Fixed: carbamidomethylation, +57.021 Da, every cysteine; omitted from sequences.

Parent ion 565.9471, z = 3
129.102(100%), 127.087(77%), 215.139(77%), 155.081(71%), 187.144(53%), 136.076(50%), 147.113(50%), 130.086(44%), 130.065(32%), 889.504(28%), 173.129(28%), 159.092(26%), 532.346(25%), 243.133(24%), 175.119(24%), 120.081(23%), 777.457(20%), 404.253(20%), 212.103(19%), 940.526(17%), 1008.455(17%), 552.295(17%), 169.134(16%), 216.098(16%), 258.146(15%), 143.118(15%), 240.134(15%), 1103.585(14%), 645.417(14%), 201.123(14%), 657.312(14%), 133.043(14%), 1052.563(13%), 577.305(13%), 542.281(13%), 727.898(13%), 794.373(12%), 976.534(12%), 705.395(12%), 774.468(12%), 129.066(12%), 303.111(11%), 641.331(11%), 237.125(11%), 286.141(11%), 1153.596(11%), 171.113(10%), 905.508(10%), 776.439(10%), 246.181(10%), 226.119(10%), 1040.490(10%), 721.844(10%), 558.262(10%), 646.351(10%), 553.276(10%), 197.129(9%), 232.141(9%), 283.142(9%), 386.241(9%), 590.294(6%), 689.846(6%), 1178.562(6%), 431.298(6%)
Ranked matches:
1. GPVSIGIDVHDM[Oxidation]HFR - 60%
2. anything else - 40%
Matched peaks: 120.08 = Imm-F; 127.09 = a2; 155.08 = b2; 175.12 = y1; 542.28 = y4-CH4SO; 657.31 = y5-CH4SO; 689.85 = y12-CH4SO^2+; 721.84 = y12^2+; 794.37 = y6-CH4SO; 1178.56 = y10-CH4SO

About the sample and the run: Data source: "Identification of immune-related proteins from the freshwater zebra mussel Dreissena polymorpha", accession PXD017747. Origin (species): Dreissena polymorpha. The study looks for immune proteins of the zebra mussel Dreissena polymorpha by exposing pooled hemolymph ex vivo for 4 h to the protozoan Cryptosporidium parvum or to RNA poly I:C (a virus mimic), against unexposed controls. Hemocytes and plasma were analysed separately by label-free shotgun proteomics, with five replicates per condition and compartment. Enzyme used for proteolysis: trypsin. MS/MS acquired on Q Exactive HF.